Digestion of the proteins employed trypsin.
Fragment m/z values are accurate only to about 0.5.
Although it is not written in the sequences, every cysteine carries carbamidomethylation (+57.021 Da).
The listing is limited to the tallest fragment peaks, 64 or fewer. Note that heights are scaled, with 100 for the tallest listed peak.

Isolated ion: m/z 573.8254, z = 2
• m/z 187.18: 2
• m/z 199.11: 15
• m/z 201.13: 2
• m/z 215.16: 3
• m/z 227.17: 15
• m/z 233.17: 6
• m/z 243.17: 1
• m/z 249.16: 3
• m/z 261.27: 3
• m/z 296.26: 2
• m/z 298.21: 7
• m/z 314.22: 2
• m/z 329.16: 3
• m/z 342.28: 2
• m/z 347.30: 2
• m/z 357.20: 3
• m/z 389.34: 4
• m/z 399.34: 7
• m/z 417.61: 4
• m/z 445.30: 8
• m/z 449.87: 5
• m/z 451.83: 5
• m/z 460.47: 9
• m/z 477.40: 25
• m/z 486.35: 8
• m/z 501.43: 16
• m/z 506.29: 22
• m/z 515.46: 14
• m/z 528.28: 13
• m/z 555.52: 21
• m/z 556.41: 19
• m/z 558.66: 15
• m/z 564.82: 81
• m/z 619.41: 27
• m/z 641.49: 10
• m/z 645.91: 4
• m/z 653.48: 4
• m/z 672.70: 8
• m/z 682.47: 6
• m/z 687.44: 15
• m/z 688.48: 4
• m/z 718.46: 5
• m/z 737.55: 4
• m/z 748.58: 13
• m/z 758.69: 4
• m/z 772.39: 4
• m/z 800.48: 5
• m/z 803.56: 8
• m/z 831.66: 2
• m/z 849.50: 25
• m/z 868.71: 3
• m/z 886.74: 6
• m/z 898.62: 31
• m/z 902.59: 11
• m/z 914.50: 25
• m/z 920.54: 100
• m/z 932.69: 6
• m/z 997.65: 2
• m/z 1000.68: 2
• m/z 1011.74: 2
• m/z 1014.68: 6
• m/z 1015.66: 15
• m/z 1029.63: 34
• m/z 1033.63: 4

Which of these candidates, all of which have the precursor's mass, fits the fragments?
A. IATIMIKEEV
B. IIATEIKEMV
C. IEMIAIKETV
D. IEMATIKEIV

Final answer: B, IIATEIKEMV. b and y ions matched to peaks: 5 for A, 17 for B, 5 for C and 5 for D.

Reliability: secure, 99%
Annotation:
199.11	a2+
227.17	b2+
249.16	y2+
298.21	b3+
399.34	b4+
506.29	y4+
515.46	b9++
528.28	b5+
564.82	precursor-H2O++
619.41	y5+
641.49	b6+
748.58	y6+
849.50	y7+
898.62	b8+
902.59	y8-H2O+
920.54	y8+
1011.74	b9-H2O+
1015.66	y9-H2O+
1029.63	b9+
1033.63	y9+